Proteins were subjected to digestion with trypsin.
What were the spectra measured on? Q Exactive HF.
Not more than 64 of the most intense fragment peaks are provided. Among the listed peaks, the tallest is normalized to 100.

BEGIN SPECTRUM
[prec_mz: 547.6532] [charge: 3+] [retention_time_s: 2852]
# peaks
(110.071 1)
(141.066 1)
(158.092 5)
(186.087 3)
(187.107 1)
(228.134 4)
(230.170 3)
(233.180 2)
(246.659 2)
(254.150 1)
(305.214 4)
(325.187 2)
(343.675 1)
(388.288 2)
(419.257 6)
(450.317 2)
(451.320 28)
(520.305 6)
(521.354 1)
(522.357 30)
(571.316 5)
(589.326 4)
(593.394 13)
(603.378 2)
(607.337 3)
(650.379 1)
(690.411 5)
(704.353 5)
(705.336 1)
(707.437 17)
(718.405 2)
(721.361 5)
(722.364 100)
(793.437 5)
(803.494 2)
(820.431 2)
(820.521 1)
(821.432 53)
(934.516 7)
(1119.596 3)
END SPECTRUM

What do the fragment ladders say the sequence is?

Precursor: m/z 547.6532; charge: 3+; neutral mass: 1639.938 Da.

y series (read from the C-terminus; start 19.018, water plus a proton):
y1 451.320: +432.302 = K(+304.21)
y2 522.357: +71.037 = A
y3 593.394: +71.037 = A
y4 707.437: +114.043 = N
y5 820.521: +113.084 = L/I
Final y -> MH+: 820.42 = unidentified residues

b ions: N-terminus first, starting mass one proton (1.007):
b1 419.257: +418.250 = N with the terminal +304.21
b2 520.305: +101.048 = T
b3 607.337: +87.032 = S
b4 722.364: +115.027 = D
b5 821.432: +99.068 = V
b6 934.516: +113.084 = L/I
b8 1119.596: +185.080 = tentatively A + N, or G + Q, order unknown
Subtract the last b ion from the whole peptide (MH+, less water): 503.34 = tentatively A + K(+304.21), order unknown

Match = (+304.21)-NTSDVINAAK(+304.21), mass (calc.) = 1639.939 Da. The mass differences alone cannot distinguish L from I.

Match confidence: confident
Peak labels:
- internal NA-CO, 158.092
- internal NA, 186.087
- internal IN, 228.134
- cleaved tag, 305.214
- b1, 419.257
- y1, 451.320
- b2, 520.305
- y2, 522.357
- b3-H2O, 589.326
- y3, 593.394
- b3, 607.337
- y4-NH3, 690.411
- b4-H2O, 704.353
- b4-NH3, 705.336
- y4, 707.437
- b4, 722.364
- a5, 793.437
- y5-NH3, 803.494
- y5, 820.521
- b5, 821.432
- b6, 934.516
- b8, 1119.596